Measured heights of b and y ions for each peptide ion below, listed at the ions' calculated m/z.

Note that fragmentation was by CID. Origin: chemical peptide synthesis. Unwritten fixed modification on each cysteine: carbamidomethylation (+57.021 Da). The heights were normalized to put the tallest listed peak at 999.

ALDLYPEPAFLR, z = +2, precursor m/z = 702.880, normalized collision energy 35
1230.641 7 b11,
1220.631 11 y10,
1117.556 10 b10,
1105.604 16 y9,
992.520 159 y8,
970.488 5 b9,
899.451 1 b8,
829.457 999 y7,
802.398 18 b7,
732.404 11 y6,
673.356 10 b6,
667.361 1 y11++,
610.819 11 y10++,
603.361 31 y5,
576.303 506 b5,
553.306 1 y9++,
506.309 1 y4,
496.764 13 y8++,
435.271 7 y3,
415.232 5 y7++,
413.239 57 b4,
300.155 52 b3,
288.203 6 y2

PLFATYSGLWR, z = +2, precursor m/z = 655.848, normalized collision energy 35
1213.636 61 y10,
1136.578 35 b10,
1100.552 999 y9,
953.484 566 y8,
950.498 46 b9,
882.447 695 y7,
837.414 13 b8,
781.399 567 y6,
780.393 66 b7,
693.361 111 b6,
618.336 434 y5,
607.322 15 y10++,
550.780 33 y9++,
531.304 314 y4,
530.297 159 b5,
477.246 2 y8++,
474.282 55 y3,
441.727 8 y7++,
429.250 202 b4,
361.198 110 y2,
358.213 267 b3,
211.144 225 b2

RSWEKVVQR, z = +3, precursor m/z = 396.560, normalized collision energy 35
885.494 3 b7,
786.426 15 b6,
758.452 9 y6,
687.357 405 b5,
629.409 96 y5,
559.262 834 b4,
516.285 93 y8++,
507.280 27 b8++,
501.314 999 y4,
472.769 21 y7++,
443.251 58 b7++,
430.220 245 b3,
402.246 865 y3,
393.716 1 b6++,
379.730 274 y6++,
344.182 56 b5++,
315.208 205 y5++,
303.178 400 y2,
280.135 8 b4++,
251.161 90 y4++,
244.140 43 b2,
215.614 10 b3++,
201.627 34 y3++,
175.119 180 y1,
152.092 5 y2++

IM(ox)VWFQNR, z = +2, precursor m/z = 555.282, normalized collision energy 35
996.472 21 y7,
935.444 15 b7,
849.437 999 y6,
821.401 33 b6,
750.368 575 y5,
693.343 65 b5,
564.289 275 y4,
546.274 270 b4,
498.740 137 y7++,
425.222 13 y6++,
417.220 127 y3,
375.688 1 y5++,
360.195 241 b3,
289.162 48 y2,
261.127 344 b2,
175.119 9 y1

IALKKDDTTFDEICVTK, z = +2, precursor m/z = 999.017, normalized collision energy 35
1850.920 5 b16,
1812.905 6 y15,
1749.873 108 b15,
1699.821 59 y14,
1650.804 89 b14,
1571.726 823 y13,
1490.774 422 b13,
1443.631 999 y12,
1377.690 236 b12,
1328.604 483 y11,
1248.647 556 b11,
1213.577 827 y10,
1133.620 188 b10,
1112.529 290 y9,
1011.482 186 y8,
986.552 108 b9,
942.475 231 y16++,
925.964 177 b16++,
906.956 652 y15++,
885.504 202 b8,
875.440 250 b15++,
864.413 282 y7,
850.414 630 y14++,
825.906 95 b14++,
786.367 254 y13++,
784.456 685 b7,
749.386 713 y6,
745.891 48 b13++,
722.319 25 y12++,
689.348 55 b12++,
669.429 178 b6,
664.806 7 y11++,
624.827 66 b11++,
620.344 248 y5,
607.292 18 y10++,
567.314 15 b10++,
556.768 37 y9++,
554.402 154 b5,
507.260 317 y4,
506.244 18 y8++,
443.256 16 b8++,
426.307 88 b4,
347.229 57 y3,
298.213 24 b3

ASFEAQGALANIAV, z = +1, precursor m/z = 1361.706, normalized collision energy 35
1290.669 4 y13,
1244.627 328 b13,
1203.637 13 y12,
1173.590 999 b12,
1060.506 119 b11,
1056.568 4 y11,
946.463 128 b10,
927.526 21 y10,
875.426 83 b9,
856.489 21 y9,
762.342 30 b8,
728.430 20 y8,
691.305 4 b7,
671.409 5 y7,
634.283 14 b6,
600.372 2 y6,
435.187 5 b4

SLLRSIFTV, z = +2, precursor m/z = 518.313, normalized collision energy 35
948.588 1 y8,
918.541 402 b8,
835.504 273 y7,
817.493 943 b7,
722.420 130 y6,
670.425 927 b6,
566.318 69 y5,
557.341 30 b5,
479.286 12 y4,
474.797 11 y8++,
470.309 147 b4,
459.774 999 b8++,
418.255 43 y7++,
409.250 37 b7++,
366.202 563 y3,
314.207 32 b3,
219.134 415 y2,
201.123 170 b2

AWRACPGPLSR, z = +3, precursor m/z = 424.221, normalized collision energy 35
1013.531 1 y9,
857.430 1 y8,
799.367 72 b7,
786.393 3 y7,
645.293 239 b5,
626.362 318 y6,
600.309 17 y10++,
548.771 13 b10++,
529.309 65 y5,
507.269 156 y9++,
505.255 31 b9++,
485.262 17 b4,
472.288 559 y4,
448.713 80 b8++,
400.187 999 b7++,
393.700 26 y7++,
375.235 51 y3,
371.676 77 b6++,
323.150 426 b5++,
313.685 591 y6++,
265.158 7 y5++,
262.151 31 y2,
258.124 33 b2,
243.135 10 b4++,
236.648 181 y4++,
207.616 2 b3++,
188.121 2 y3++,
175.119 12 y1